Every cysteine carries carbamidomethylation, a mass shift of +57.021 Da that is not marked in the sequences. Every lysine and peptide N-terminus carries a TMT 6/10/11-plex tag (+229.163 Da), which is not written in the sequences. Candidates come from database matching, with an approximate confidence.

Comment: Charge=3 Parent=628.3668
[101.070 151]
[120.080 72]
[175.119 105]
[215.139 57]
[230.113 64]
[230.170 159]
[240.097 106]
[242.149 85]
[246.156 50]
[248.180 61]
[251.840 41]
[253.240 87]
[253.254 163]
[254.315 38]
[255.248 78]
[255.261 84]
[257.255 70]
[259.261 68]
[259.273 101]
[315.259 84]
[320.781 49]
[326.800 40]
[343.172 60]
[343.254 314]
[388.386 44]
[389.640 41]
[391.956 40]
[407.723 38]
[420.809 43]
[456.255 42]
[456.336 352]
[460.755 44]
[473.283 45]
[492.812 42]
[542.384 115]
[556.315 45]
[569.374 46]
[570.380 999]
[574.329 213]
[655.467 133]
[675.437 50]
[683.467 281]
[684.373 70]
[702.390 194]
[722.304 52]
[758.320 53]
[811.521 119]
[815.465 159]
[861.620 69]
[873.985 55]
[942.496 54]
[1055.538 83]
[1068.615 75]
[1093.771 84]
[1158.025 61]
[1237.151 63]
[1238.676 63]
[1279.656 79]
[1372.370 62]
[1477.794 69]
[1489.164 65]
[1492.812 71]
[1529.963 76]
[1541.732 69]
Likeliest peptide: LLNIQQELQTLNAR, probability 99%
Mods: only the fixed ones
Elemental formula: C79[13C]4H144N23[15N]O25
Share of listed intensity explained: 62%
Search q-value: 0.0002
Measured neutral mass: 1882.079 Da
Stretches of unproven order: Q6-E7, L11-N12
Annotated peaks:
[101.070 151] [immonium Q]
[120.080 72] [?]
[175.119 105] [y1+]
[215.139 57] [int TL]
[230.113 64] [int QT]
[230.170 159] [cleaved tag]
[240.097 106] [?]
[242.149 85] [int IQ]
[246.156 50] [y2+]
[248.180 61] [?]
[251.840 41] [?]
[253.240 87] [?]
[253.254 163] [?]
[254.315 38] [?]
[255.248 78] [?]
[255.261 84] [?]
[257.255 70] [?]
[259.261 68] [?]
[259.273 101] [?]
[315.259 84] [a1+]
[320.781 49] [?]
[326.800 40] [?]
[343.172 60] [y3-NH3+]
[343.254 314] [b1+]
[388.386 44] [?]
[389.640 41] [?]
[391.956 40] [?]
[407.723 38] [?]
[420.809 43] [?]
[456.255 42] [y4-NH3+]
[456.336 352] [b2+]
[460.755 44] [?]
[473.283 45] [y4+]
[492.812 42] [?]
[542.384 115] [a3+]
[556.315 45] [y5-H2O+]
[569.374 46] [?]
[570.380 999] [b3+]
[574.329 213] [y5+]
[655.467 133] [a4+]
[675.437 50] [?]
[683.467 281] [b4+]
[684.373 70] [y6-H2O+]
[702.390 194] [y6+]
[722.304 52] [?]
[758.320 53] [?]
[811.521 119] [b5+]
[815.465 159] [y7+]
[861.620 69] [?]
[873.985 55] [?]
[942.496 54] [?]
[1055.538 83] [y9-NH3+]
[1068.615 75] [b7+]
[1093.771 84] [?]
[1158.025 61] [?]
[1237.151 63] [?]
[1238.676 63] [?]
[1279.656 79] [?]
[1372.370 62] [?]
[1477.794 69] [?]
[1489.164 65] [?]
[1492.812 71] [?]
[1529.963 76] [?]
[1541.732 69] [?]

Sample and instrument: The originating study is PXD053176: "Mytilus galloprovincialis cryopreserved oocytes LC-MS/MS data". The origin of the sample is Mytilus galloprovincialis. The peptides come from proteins digested with trypsin. Tandem mass spectra were obtained on LTQ Orbitrap Elite.